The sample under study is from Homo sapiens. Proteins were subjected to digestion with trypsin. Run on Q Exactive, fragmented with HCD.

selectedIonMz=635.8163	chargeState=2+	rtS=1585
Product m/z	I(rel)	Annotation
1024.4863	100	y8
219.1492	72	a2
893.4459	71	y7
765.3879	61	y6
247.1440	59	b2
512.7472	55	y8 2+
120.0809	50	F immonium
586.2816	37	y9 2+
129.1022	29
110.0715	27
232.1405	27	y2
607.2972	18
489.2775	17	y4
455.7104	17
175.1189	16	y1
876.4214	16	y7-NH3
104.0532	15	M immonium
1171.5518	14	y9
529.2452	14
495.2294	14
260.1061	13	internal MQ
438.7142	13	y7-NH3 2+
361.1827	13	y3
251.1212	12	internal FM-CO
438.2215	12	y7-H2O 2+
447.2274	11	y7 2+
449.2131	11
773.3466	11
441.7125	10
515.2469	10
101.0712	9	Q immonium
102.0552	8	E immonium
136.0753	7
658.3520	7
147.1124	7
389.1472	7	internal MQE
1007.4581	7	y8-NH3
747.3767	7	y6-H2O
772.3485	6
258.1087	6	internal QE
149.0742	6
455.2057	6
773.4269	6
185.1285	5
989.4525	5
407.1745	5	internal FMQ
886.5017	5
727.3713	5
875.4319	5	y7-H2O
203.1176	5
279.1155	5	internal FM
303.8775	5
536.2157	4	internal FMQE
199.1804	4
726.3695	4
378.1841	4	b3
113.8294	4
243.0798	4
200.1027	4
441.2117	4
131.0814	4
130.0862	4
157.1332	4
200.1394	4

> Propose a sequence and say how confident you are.
VFMQEFKEGR
Probability correct: 99%

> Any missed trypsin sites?
1 found, after K7.

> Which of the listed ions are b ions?
b2 and b3.

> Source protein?
Actin-related protein 2/3 complex subunit 2 (ARPC2, O15144), residues 180 to 189.

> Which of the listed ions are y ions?
y1, y2, y3, y4, y6, y7, y8 and y9.